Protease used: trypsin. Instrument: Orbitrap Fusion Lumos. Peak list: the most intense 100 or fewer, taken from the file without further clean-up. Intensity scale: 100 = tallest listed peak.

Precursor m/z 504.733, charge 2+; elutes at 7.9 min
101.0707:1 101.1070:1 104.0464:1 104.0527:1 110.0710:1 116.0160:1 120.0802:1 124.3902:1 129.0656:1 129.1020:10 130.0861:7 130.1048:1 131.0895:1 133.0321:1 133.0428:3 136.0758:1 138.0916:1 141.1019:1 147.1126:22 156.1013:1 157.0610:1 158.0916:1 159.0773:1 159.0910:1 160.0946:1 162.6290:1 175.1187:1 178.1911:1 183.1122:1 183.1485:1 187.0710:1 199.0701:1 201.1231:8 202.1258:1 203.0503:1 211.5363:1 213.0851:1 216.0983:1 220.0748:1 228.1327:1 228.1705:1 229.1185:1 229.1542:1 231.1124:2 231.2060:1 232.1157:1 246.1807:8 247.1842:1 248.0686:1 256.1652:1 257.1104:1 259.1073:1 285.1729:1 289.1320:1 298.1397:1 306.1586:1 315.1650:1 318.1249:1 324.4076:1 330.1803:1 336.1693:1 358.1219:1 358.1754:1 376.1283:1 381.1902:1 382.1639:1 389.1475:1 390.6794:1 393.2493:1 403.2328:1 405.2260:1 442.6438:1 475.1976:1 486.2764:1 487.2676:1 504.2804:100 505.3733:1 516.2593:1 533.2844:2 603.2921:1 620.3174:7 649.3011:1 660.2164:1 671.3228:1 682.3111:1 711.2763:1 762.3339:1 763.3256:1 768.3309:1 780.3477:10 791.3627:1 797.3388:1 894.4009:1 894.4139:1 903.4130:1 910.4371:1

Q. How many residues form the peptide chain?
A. It contains 8 residues.

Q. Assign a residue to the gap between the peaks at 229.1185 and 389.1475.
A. The difference is 160.0290, which corresponds to cysteine (C) with carbamidomethylation, residue mass 160.0306.

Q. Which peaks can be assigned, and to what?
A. [(175.1187, "y1 +R"), (306.1586, "y2 +M"), (405.2260, "y3 +V"), (533.2844, "y4 +Q"), (620.3174, "y5 +S"), (780.3477, "y6 +C(cam)"), (390.6794, "y6^2"), (229.1185, "b2 +DL"), (389.1475, "b3 +C(cam)"), (158.0916, "y1-NH3"), (289.1320, "y2-NH3"), (516.2593, "y4-NH3"), (603.2921, "y5-NH3"), (762.3339, "y6-H2O"), (763.3256, "y6-NH3"), (382.1639, "y6-NH3^2"), (201.1231, "a2"), (315.1650, "int(SQV)"), (376.1283, "int(C(cam)SQ)"), (475.1976, "int(C(cam)SQV)"), (101.0707, "Imm-Q"), (104.0527, "Imm-M"), (133.0428, "Imm-C(cam)"), (202.1258, "a2 M+1")]

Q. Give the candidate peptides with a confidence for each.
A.
1. DLC(cam)SQVMR - confident, 99%

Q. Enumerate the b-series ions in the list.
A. b2 and b3.

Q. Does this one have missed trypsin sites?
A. No missed sites.